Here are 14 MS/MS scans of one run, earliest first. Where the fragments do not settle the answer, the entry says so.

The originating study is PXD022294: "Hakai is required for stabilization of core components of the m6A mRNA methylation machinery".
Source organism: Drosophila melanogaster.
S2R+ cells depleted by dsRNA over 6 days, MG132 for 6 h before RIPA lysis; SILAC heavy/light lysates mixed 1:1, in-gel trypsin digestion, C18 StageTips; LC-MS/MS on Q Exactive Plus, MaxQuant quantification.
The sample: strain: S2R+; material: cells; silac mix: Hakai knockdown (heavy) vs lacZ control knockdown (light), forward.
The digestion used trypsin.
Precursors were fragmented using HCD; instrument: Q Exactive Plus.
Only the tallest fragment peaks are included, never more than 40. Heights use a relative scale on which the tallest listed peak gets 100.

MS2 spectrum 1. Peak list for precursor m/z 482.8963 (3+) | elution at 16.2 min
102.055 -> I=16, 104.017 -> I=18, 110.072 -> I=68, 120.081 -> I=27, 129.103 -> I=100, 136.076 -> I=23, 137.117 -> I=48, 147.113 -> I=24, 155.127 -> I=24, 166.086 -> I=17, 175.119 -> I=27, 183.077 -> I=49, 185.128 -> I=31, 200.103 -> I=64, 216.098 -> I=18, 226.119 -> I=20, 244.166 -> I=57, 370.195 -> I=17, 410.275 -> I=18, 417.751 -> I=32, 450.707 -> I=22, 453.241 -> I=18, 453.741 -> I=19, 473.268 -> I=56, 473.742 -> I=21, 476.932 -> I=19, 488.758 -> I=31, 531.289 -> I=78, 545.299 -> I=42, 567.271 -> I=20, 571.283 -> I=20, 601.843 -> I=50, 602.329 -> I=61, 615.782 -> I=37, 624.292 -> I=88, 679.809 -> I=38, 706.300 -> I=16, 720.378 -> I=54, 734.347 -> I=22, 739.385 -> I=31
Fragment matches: no assignments
Proposed sequence: none found

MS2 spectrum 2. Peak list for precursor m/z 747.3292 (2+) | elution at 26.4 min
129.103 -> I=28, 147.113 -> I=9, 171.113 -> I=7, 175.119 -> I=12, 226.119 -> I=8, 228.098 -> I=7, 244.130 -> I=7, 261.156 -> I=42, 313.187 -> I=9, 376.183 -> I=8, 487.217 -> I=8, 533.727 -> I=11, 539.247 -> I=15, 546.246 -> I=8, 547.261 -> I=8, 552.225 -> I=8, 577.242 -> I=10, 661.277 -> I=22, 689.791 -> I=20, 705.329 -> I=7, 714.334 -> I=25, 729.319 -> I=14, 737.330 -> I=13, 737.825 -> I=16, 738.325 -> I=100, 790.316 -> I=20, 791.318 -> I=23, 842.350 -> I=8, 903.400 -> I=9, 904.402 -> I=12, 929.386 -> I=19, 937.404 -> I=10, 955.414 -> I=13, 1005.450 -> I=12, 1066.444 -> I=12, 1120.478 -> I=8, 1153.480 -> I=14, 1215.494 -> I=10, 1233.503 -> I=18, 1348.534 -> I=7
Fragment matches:
147.113: y1+
261.156: y2+
376.183: y3+
539.247: y4+
842.350: y7+
929.386: y8+
1066.444: y9+
533.727: y9++
1153.480: y10+
577.242: y10++
228.098: b3+
955.414: b10+
1233.503: b12+
129.103: y1-H2O+
244.130: y2-NH3+
547.261: b6-H2O+
937.404: b10-H2O+
1215.494: b12-H2O+
738.325: prec-H2O++
171.113: internal GL
Proposed sequence: [Acetyl]-AGGLSHSTSDYDNK
Confidence: 0.85
Not ruled out: anything else 0.15
Modified residues: acetylation on the N-terminus | Order not fixed by the main ion series: A1-G3, T8-D10

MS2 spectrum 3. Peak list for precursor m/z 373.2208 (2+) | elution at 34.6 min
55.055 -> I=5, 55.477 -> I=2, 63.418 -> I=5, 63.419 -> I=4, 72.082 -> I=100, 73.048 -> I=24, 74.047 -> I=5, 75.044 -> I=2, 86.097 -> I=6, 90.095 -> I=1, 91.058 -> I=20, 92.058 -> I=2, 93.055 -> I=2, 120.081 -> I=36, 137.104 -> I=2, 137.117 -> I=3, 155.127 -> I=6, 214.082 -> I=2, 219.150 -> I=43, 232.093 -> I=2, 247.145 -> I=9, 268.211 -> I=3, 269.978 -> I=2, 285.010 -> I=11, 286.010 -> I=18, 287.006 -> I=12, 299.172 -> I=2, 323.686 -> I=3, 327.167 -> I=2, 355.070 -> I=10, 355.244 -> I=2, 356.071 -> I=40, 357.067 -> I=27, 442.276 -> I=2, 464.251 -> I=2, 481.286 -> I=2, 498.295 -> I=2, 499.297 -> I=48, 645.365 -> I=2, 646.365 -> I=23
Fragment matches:
155.127: y1+
268.211: y2+
355.244: y3+
442.276: y4+
499.297: y5+
646.365: y6+
323.686: y6++
247.145: b2+
137.117: y1-H2O+
481.286: y5-H2O+
219.150: a2+
214.082: internal GSS-H2O
232.093: internal GSS
72.082: immonium V
86.097: immonium L/I
120.081: immonium F
Proposed sequence: VFGSSIK[Label:13C(6)15N(2)]
Confidence: 0.99
Modified residues: a heavy SILAC label on K7 | Order not fixed by the main ion series: none

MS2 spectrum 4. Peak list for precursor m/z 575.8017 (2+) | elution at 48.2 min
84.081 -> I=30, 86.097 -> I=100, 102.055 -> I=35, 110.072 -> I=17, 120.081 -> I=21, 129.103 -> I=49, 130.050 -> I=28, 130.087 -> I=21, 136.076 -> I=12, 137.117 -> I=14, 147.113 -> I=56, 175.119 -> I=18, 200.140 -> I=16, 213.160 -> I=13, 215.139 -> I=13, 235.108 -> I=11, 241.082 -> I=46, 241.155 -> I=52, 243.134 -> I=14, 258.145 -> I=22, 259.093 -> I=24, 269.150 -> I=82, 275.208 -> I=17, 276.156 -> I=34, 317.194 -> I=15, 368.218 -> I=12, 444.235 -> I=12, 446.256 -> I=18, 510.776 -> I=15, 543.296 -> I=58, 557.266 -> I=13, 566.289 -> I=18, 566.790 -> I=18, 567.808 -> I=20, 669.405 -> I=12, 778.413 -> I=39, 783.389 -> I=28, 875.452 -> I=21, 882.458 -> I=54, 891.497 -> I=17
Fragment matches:
147.113: y1+
276.156: y2+
783.389: y6+
882.458: y7+
269.150: b2+
368.218: b3+
875.452: b7+
129.103: y1-H2O+
130.087: y1-NH3+
258.145: y2-H2O+
241.155: a2+
84.081: immonium K-NH3
86.097: immonium L/I
102.055: immonium E
136.076: immonium Y
Proposed sequence: [Delta:H(2)C(2)]-IEVTYKDEK
Confidence: 0.85
Not ruled out: anything else 0.15
Modified residues: an acetaldehyde adduct on the N-terminus | Order not fixed by the main ion series: I1-E2, T4-D7

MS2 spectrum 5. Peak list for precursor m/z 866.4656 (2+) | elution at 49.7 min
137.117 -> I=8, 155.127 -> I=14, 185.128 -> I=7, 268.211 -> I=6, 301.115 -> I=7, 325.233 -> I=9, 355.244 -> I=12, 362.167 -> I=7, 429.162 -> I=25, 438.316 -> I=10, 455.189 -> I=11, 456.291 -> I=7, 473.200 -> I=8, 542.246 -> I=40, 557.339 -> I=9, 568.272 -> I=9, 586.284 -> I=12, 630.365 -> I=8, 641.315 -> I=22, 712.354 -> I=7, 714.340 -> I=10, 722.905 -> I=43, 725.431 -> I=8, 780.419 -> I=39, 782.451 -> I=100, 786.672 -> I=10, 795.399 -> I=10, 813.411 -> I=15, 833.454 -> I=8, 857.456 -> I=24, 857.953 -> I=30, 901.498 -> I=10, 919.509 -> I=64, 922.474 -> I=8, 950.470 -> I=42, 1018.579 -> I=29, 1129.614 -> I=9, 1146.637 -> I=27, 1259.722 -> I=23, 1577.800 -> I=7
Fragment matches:
155.127: y1+
268.211: y2+
355.244: y3+
456.291: y4+
557.339: y5+
782.451: y7+
919.509: y8+
1018.579: y9+
1146.637: y10+
1259.722: y11+
630.365: y11++
722.905: y13++
780.419: y14++
473.200: b5+
586.284: b6+
714.340: b7+
813.411: b8+
950.470: b9+
1577.800: b15+
137.117: y1-H2O+
901.498: y8-H2O+
1129.614: y10-NH3+
455.189: b5-H2O+
568.272: b6-H2O+
795.399: b8-H2O+
922.474: a9+
857.456: prec-H2O++
857.953: prec-NH3++
301.115: internal DGQ
Proposed sequence: TADGQLQVHPQTTSLK[Label:13C(6)15N(2)]
Confidence: 0.99
Modified residues: a heavy SILAC label on K16 | Order not fixed by the main ion series: T1-A2, G4-Q5, P10-Q11

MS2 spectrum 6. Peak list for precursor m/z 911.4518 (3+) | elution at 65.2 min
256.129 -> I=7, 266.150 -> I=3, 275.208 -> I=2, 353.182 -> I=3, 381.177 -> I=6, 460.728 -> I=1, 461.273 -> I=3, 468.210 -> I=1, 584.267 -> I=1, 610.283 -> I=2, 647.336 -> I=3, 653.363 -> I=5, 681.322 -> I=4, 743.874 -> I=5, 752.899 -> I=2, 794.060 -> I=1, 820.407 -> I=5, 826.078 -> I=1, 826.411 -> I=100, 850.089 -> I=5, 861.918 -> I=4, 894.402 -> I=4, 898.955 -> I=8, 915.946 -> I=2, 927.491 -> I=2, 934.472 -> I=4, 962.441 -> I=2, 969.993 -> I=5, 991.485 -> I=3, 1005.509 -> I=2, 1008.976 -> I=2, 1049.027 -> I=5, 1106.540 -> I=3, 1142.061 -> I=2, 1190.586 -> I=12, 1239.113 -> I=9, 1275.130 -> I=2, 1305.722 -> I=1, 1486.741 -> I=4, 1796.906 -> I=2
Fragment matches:
275.208: y2+
461.273: y4+
647.336: y6+
962.441: y9+
1486.741: y14+
743.874: y14++
1796.906: y18+
898.955: y18++
934.472: y19++
969.993: y20++
1005.509: y21++
1049.027: y22++
1106.540: y23++
1142.061: y24++
1190.586: y25++
1239.113: y26++
826.411: y26+++
850.089: y27+++
256.129: b3+
353.182: b4+
266.150: internal APP
381.177: internal PPAD
468.210: internal PPADS
Proposed sequence: [Delta:H(2)C(2)]-SAAPPADSAAAPAAAPAVEKAEDADGEKK
Confidence: 0.85
Not ruled out: anything else 0.15
Modified residues: an acetaldehyde adduct on the N-terminus | Order not fixed by the main ion series: S1-A2, P12-A15, P16-K20, A21-D23, A24-D25, G26-E27

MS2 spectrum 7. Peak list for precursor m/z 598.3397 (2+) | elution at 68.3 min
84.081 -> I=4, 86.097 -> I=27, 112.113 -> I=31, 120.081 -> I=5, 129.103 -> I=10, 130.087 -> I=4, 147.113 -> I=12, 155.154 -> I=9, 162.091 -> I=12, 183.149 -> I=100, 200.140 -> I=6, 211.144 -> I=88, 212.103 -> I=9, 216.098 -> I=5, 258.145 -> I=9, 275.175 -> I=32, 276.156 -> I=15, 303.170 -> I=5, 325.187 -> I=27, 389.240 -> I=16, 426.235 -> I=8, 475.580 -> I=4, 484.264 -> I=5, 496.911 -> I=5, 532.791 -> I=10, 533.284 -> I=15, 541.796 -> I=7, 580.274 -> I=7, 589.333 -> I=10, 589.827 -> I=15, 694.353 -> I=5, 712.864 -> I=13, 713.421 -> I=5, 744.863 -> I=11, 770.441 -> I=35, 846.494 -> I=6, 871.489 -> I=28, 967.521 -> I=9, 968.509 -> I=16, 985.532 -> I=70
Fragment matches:
147.113: y1+
276.156: y2+
389.240: y3+
713.421: y6+
770.441: y7+
871.489: y8+
985.532: y9+
211.144: b2+
325.187: b3+
426.235: b4+
694.353: b7+
129.103: y1-H2O+
130.087: y1-NH3+
258.145: y2-H2O+
967.521: y9-H2O+
968.509: y9-NH3+
484.264: y9-H2O++
580.274: b6-NH3+
112.113: a1+
183.149: a2+
589.333: prec-H2O++
589.827: prec-NH3++
212.103: internal NP
216.098: internal NT
84.081: immonium K-NH3
86.097: immonium L/I
Proposed sequence: [Delta:H(2)C(2)]-LANTGNPIIEK
Confidence: 0.45
Not ruled out: anything else 0.55

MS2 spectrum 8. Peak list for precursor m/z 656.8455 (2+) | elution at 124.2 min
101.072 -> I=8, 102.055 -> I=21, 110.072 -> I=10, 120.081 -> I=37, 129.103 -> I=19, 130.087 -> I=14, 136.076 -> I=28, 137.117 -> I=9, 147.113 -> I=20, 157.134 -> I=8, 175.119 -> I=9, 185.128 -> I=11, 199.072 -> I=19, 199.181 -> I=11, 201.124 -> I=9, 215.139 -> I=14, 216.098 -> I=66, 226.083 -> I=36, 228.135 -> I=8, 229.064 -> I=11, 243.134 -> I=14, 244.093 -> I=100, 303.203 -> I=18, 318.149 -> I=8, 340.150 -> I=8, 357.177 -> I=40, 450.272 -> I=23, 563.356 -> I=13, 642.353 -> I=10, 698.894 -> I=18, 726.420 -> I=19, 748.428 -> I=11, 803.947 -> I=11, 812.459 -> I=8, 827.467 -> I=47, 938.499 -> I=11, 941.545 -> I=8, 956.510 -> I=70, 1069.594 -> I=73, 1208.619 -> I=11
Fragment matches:
147.113: y1+
303.203: y3+
450.272: y4+
563.356: y5+
726.420: y6+
827.467: y7+
956.510: y8+
1069.594: y9+
244.093: b2+
357.177: b3+
129.103: y1-H2O+
130.087: y1-NH3+
938.499: y8-H2O+
226.083: b2-H2O+
340.150: b3-NH3+
216.098: a2+
215.139: internal LE-CO
243.134: internal LE
101.072: immonium Q
102.055: immonium E
120.081: immonium F
136.076: immonium Y
Proposed sequence: N[Deamidated]QLETYLFGVK
Confidence: 0.55
Not ruled out: NQ[Deamidated]LETYLFGVK 0.45

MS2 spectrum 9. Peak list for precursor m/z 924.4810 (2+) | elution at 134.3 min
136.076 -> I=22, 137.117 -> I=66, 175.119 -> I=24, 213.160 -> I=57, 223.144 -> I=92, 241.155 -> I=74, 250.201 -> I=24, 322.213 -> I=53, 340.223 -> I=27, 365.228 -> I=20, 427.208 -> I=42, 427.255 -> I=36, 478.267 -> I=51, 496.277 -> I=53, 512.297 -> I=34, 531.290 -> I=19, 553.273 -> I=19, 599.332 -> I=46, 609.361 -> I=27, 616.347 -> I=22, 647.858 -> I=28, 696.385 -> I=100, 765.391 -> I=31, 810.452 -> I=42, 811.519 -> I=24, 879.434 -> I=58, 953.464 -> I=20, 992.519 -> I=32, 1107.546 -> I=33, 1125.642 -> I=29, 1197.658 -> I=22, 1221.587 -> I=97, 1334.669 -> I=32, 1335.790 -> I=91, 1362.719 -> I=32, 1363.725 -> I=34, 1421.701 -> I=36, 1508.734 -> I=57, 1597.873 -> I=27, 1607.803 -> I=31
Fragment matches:
175.119: y1+
531.290: y4+
765.391: y6+
879.434: y7+
992.519: y8+
1107.546: y9+
1221.587: y10+
1334.669: y11+
1421.701: y12+
1508.734: y13+
1607.803: y14+
241.155: b2+
340.223: b3+
427.255: b4+
223.144: b2-H2O+
322.213: b3-H2O+
496.277: b5-H2O+
609.361: b6-H2O+
213.160: a2+
Proposed sequence: [Delta:H(2)C(2)]-ITVSSINDINSFNLER
Confidence: 0.85
Not ruled out: anything else 0.15
Modified residues: an acetaldehyde adduct on the N-terminus | Order not fixed by the main ion series: I1-T2, S11-F12, N13-E15

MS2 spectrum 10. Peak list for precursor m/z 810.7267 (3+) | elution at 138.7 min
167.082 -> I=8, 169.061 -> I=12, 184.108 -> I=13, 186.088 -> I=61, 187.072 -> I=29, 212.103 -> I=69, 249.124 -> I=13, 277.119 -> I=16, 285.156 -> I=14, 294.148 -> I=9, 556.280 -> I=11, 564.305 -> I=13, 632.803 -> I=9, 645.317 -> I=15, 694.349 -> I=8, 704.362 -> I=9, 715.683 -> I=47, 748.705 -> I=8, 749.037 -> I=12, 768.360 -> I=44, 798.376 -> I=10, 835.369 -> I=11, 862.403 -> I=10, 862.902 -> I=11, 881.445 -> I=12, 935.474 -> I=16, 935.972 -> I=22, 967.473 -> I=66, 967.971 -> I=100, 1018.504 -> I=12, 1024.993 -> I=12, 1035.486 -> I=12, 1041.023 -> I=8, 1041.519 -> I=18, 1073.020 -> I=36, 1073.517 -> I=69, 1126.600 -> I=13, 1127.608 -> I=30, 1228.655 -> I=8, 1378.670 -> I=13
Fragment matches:
294.148: y2+
556.280: y4+
768.360: y6+
881.445: y7+
1018.504: y8+
798.376: y13++
862.403: y14++
967.473: y16++
1024.993: y17++
1073.517: y18++
749.037: y19+++
186.088: b2+
285.156: b3+
277.119: y2-NH3+
704.362: y6-CH4SO+
935.474: y16-CH4SO++
1041.519: y18-CH4SO++
169.061: b2-NH3+
862.902: y14++ M+1
935.972: y16-CH4SO++ M+1
967.971: y16++ M+1
Proposed sequence: GQVPN[Deamidated]PIQDFSEVHLPDYVM[Oxidation]K
Confidence: 0.65
Not ruled out: GQVPNPIQ[Deamidated]DFSEVHLPDYVM[Oxidation]K 0.25

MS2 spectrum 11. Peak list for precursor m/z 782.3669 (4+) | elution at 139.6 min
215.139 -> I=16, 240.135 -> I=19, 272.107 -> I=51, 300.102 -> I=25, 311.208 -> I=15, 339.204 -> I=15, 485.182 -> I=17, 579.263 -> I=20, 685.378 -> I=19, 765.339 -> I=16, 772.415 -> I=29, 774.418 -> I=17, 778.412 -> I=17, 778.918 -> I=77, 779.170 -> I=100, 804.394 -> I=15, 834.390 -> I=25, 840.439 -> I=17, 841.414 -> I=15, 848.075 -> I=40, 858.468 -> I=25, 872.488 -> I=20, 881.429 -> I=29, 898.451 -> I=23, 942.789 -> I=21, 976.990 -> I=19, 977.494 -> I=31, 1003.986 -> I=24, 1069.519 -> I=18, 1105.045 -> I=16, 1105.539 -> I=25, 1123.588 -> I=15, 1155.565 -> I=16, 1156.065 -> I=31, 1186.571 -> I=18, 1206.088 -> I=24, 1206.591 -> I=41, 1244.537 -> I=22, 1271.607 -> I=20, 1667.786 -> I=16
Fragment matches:
1244.537: y9+
1667.786: y13+
834.390: y13++
898.451: y14++
1069.519: y17++
1105.045: y18++
1155.565: y19++
1206.088: y20++
804.394: y20+++
1271.607: y21++
848.075: y21+++
942.789: y25+++
300.102: b2+
485.182: b5+
1003.986: y16-NH3++
272.107: a2+
1105.539: y18++ M+1
1156.065: y19++ M+1
1206.591: y20++ M+1
Proposed sequence: AC[Nethylmaleimide]GGAVMTTANDIKPNVLGLC[Nethylmaleimide]EHFEER at M+1
Confidence: 0.85
Not ruled out: anything else 0.15
Modified residues: N-ethylmaleimide on C2 and N-ethylmaleimide on C21 | Order not fixed by the main ion series: A1-C2, G3-A5, N11-I13, P15-L18, G19-R27

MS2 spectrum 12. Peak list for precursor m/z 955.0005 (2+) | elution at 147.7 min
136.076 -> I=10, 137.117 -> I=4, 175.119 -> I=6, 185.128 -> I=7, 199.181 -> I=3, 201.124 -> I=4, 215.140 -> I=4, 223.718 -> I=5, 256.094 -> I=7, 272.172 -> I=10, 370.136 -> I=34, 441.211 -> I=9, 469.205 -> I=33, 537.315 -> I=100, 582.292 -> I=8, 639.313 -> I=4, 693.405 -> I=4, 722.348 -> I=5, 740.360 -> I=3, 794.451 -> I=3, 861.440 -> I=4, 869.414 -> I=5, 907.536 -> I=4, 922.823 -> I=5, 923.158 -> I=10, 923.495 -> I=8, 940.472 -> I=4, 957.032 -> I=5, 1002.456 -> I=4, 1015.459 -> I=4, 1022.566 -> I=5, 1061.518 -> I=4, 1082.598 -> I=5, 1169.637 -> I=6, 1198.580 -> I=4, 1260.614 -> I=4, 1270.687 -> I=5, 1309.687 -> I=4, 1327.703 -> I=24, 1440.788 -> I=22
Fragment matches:
175.119: y1+
272.172: y2+
537.315: y5+
693.405: y7+
794.451: y8+
907.536: y9+
1022.566: y10+
1169.637: y11+
1270.687: y12+
1327.703: y13+
1440.788: y14+
256.094: b2+
370.136: b3+
469.205: b4+
582.292: b5+
639.313: b6+
740.360: b7+
1002.456: b9+
1309.687: y13-H2O+
722.348: b7-H2O+
869.414: b8-H2O+
1198.580: b11-H2O+
441.211: a4+
215.140: internal LT
Proposed sequence: [Delta:H(2)C(2)]-DNNVLGTFDLTGVPPAPR
Confidence: 0.85
Not ruled out: anything else 0.15
Modified residues: an acetaldehyde adduct on the N-terminus | Order not fixed by the main ion series: D1-N2, G12-V13, P14-A16

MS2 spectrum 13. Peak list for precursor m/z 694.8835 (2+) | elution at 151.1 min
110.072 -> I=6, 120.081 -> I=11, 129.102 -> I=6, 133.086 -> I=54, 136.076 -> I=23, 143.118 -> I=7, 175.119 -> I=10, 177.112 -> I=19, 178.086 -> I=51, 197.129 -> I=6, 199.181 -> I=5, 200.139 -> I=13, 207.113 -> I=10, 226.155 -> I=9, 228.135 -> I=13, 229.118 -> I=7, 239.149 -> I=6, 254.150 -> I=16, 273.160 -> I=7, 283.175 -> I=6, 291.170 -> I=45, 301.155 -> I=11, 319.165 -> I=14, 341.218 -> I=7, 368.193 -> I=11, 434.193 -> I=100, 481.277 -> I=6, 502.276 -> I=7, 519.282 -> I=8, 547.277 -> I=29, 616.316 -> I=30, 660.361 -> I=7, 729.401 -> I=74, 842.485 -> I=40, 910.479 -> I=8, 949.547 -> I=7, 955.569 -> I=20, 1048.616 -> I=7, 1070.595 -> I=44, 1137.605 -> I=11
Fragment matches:
175.119: y1+
502.276: y4+
616.316: y5+
729.401: y6+
842.485: y7+
955.569: y8+
1070.595: y9+
319.165: b2+
434.193: b3+
547.277: b4+
660.361: b5+
301.155: b2-H2O+
178.086: a1+
291.170: a2+
519.282: a4+
200.139: internal LN-CO
228.135: internal LN
229.118: internal LD
341.218: internal ILN
136.076: immonium Y
Proposed sequence: [Acetyl]-YLDLILNNNVR
Confidence: 0.80
Not ruled out: anything else 0.20

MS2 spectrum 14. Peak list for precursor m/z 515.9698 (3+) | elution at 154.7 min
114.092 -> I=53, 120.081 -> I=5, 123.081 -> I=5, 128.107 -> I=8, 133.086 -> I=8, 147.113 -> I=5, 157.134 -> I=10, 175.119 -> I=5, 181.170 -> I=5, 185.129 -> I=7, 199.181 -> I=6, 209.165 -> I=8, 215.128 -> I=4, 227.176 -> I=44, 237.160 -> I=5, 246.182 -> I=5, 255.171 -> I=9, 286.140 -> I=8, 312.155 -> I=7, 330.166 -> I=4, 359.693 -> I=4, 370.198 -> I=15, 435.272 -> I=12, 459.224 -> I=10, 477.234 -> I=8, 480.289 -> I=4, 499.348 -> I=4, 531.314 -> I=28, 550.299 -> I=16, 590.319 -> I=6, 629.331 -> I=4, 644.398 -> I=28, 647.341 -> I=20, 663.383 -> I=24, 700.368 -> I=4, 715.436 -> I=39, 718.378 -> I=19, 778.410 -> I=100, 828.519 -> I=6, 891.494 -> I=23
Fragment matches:
147.113: y1+
246.182: y2+
531.314: y5+
644.398: y6+
715.436: y7+
828.519: y8+
330.166: b3+
477.234: b4+
590.319: b5+
647.341: b6+
718.378: b7+
312.155: b3-H2O+
459.224: b4-H2O+
629.331: b6-H2O+
700.368: b7-H2O+
128.107: a1+
286.140: internal IGD
120.081: immonium F
Proposed sequence: [Acetyl]-LSSFIGAIAIGDLVK
Confidence: 0.85
Not ruled out: anything else 0.15
Modified residues: acetylation on the N-terminus | Order not fixed by the main ion series: L1-S3, G11-L13